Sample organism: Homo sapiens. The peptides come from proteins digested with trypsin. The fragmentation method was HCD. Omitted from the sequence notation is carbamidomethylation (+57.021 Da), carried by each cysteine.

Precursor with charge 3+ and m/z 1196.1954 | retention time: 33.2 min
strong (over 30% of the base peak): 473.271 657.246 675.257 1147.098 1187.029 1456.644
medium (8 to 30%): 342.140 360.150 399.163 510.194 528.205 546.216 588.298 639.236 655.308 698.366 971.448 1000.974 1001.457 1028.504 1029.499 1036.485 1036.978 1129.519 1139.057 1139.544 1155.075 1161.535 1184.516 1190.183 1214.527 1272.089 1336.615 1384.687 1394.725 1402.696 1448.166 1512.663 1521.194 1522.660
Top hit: SGGGTGEEPGSQGLNGEAGPEDSTRETPSQEN[+0.9840]GPTAK 0.75 or SGGGTGEEPGSQGLN[+0.9840]GEAGPEDSTRETPSQENGPTAK 0.15
From protein: Protein phosphatase 1G (PPM1G, O15355) | Precursor neutral mass: 3585.564 Da
Fragment ions for the leading candidate: 342.140 (b5-H2O); 360.150 (b5); 399.163 (b6-H2O); 473.271 (y5); 528.205 (b7-H2O); 546.216 (b7); 588.298 (y6); 657.246 (b8-H2O); 675.257 (b8); 1001.457 (y19²⁺); 1029.499 (y10); 1036.978 (y20²⁺); 1187.029 (y23²⁺); 1190.183 (parent-H2O³⁺); 1214.527 (b14); 1272.089 (y25²⁺); 1448.166 (y29-NH3²⁺); 1456.644 (y29²⁺); 1512.663 (y30-NH3²⁺); 1521.194 (y30²⁺)